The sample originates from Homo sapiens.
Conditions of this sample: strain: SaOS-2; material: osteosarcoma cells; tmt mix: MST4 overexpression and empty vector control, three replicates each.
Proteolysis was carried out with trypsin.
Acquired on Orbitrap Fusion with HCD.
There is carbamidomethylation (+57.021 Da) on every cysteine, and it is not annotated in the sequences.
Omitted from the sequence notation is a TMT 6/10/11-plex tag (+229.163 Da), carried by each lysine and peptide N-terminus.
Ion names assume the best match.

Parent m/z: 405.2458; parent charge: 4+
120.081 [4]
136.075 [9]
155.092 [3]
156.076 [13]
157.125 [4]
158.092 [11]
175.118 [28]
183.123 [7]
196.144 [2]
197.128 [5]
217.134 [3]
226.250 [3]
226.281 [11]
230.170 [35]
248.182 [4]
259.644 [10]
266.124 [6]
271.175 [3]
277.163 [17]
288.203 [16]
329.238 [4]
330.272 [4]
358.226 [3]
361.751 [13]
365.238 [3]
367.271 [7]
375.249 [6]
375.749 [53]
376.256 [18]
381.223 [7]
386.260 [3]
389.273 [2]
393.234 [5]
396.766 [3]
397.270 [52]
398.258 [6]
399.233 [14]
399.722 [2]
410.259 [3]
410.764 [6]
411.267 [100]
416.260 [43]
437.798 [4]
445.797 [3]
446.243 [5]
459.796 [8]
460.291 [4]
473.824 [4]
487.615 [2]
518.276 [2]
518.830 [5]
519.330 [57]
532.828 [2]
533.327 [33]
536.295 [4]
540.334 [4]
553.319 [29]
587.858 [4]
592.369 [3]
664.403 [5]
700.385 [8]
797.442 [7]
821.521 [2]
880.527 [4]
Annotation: 120.081 = F immonium | 136.075 = Y immonium | 158.092 = y1-NH3+ | 175.118 = y1+ | 230.170 = cleaved tag | 266.124 = internal HQ | 271.175 = y2-NH3+ | 277.163 = y4++ | 288.203 = y2+ | 365.238 = a1+ | 375.749 = b2++ | 393.234 = b1+ | 399.233 = y3-NH3+ | 411.267 = b3++ | 416.260 = y3+ | 459.796 = b4++ | 533.327 = b5++ | 536.295 = y4-NH3+ | 553.319 = y4+ | 700.385 = y5+ | 797.442 = y6+ | 821.521 = b3+
Best hit: YKAPFHQLR, probability 99%
Modifications: only the fixed ones | Molecular formula: C71[13C]8H122N18[15N]2O16 | Calculated mass: 1616.9557 Da | Explained intensity: 59% | Bonds covered: 8 of 8 | Observed mass: 1616.954 Da